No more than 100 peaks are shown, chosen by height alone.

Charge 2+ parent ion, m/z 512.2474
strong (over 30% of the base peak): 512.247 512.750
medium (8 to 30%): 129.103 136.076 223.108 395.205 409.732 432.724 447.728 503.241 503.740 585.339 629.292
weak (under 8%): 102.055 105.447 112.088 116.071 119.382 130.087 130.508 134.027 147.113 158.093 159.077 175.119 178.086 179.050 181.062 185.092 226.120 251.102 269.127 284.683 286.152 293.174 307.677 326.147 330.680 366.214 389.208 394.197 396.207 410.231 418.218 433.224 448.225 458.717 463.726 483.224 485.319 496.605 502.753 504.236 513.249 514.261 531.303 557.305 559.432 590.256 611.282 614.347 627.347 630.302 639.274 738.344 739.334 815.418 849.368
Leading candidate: ERVEDYGR (99%)
Modified residues: none; Molecular formula: C42H66N14O16; Intensity explained: 58%; Organism: Mus musculus; Termini: one end was not made by the enzyme; Order taken from the database: Y6-G7
Peaks accounted for:
102.055,a1
112.088,R-NH3 immonium
136.076,Y immonium
158.093,y1-NH3
175.119,y1
269.127,b2-NH3
286.152,b2
395.205,y3
396.207,y3 M+1
447.728,y7++
448.225,y7++ M+1
503.241,precursor-H2O++
503.740,precursor-NH3++
512.247,precursor++
512.750,precursor++ M+1
513.249,precursor++ M+2
514.261,b4
611.282,b5-H2O
629.292,b5
639.274,y5
738.344,y6
849.368,b7

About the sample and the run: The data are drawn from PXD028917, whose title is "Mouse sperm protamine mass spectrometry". Sample source (organism): Mus musculus. Acid-extracted sperm protein, SDS-PAGE; P1/P2 band excised, reduced, alkylated, digested with trypsin, chymotrypsin or Lys-C; nanoLC C18 on Q Exactive, data-dependent top-15, Orbitrap MS/MS. Experimental condition: material: sperm; extract: acid-extracted protein, gel band of protamine 1 and 2. Proteolysis was carried out with trypsin. The mass spectrometer used for acquisition was Q Exactive.